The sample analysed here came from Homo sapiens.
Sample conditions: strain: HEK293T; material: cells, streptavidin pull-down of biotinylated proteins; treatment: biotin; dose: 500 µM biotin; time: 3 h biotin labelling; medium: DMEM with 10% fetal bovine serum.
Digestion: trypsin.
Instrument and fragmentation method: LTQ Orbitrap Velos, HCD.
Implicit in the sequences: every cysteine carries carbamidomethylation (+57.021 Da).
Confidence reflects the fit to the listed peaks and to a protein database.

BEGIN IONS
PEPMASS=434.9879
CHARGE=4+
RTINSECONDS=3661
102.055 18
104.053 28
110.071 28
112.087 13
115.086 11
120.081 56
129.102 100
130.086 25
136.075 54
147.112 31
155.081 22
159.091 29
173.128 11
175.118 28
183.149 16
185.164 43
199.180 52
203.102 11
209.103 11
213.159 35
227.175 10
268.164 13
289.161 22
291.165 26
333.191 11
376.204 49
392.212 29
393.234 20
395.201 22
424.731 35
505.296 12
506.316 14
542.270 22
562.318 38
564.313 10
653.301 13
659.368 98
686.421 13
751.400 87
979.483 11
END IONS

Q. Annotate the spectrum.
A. 147.112: y(1)+; 291.165: y(3)+; 392.212: y(4)+; 505.296: y(5)+; 562.318: y(6)+; 659.368: y(7)+; 393.234: b(3)+; 506.316: b(4)+; 751.400: b(6)+; 376.204: b(6)++; 424.731: b(7)++; 129.102: y(1)-H2O+; 130.086: y(1)-NH3+; 120.081: b(2)-NH3++; 155.081: int(PG); 268.164: int(PGL); 104.053: imm. M; 110.071: imm. H; 112.087: imm. R-NH3

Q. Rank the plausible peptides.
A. RVHLMNPMVPGLTGSK
How sure: very strong
Could also be: n/a

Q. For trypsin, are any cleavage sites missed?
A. Missed sites: 1, after R1.

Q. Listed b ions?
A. b3, b4, b6 and b7.

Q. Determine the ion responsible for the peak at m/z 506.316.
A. The ion b(4)+ accounts for m/z 506.316: the first 4 residues (RVHL), charge 1+.